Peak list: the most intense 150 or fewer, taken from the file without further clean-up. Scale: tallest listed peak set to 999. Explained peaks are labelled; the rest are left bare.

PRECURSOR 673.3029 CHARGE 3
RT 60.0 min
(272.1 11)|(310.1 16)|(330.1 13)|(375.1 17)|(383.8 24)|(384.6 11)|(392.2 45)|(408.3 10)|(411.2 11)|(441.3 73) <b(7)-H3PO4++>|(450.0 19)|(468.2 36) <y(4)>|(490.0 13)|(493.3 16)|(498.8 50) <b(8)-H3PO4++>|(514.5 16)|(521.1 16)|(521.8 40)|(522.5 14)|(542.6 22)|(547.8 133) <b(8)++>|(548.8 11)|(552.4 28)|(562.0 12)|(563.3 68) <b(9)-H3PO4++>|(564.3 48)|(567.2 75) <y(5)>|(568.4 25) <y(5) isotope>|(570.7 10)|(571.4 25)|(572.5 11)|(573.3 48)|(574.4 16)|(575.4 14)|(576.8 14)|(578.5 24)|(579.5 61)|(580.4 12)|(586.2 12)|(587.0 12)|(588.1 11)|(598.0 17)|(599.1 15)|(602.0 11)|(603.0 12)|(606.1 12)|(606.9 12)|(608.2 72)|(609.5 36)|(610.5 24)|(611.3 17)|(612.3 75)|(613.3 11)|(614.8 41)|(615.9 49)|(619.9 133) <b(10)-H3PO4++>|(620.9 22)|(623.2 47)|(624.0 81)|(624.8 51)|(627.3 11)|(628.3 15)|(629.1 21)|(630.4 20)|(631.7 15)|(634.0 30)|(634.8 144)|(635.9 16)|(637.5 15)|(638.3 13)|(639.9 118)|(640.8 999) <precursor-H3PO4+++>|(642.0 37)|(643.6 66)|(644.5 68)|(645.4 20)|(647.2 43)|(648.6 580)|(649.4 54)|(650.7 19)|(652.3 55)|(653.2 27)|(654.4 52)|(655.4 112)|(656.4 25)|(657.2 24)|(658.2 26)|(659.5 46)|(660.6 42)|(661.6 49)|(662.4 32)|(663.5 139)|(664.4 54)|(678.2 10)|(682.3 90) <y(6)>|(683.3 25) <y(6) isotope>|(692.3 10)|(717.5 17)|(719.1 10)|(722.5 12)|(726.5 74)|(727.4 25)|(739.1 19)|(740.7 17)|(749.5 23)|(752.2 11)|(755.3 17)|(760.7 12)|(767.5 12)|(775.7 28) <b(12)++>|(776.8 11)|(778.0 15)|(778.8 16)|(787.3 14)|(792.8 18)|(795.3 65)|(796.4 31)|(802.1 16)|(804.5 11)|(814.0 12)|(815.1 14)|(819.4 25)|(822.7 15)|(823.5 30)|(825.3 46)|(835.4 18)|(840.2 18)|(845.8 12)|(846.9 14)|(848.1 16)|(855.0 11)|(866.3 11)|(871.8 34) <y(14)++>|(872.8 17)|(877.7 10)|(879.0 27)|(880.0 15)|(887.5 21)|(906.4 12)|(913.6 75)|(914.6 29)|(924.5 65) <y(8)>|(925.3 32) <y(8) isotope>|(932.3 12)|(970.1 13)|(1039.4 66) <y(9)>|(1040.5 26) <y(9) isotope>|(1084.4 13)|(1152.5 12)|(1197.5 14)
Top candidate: FKKS(+79.97)QS(+79.97)IDEIDVGTYK
Reliability: 0.99
Cleavages seen: 6 of 15

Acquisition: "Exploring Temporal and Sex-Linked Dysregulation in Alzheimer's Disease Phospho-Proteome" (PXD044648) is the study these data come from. The sample is from Mus musculus. Sample conditions: material: hippocampus; time: 9 months of age; extract: TiO2-enriched phosphopeptides. Digested with trypsin. MS instrument: LTQ Orbitrap Elite | fragmentation: CID. Expect fragment mass errors of up to 0.5 m/z.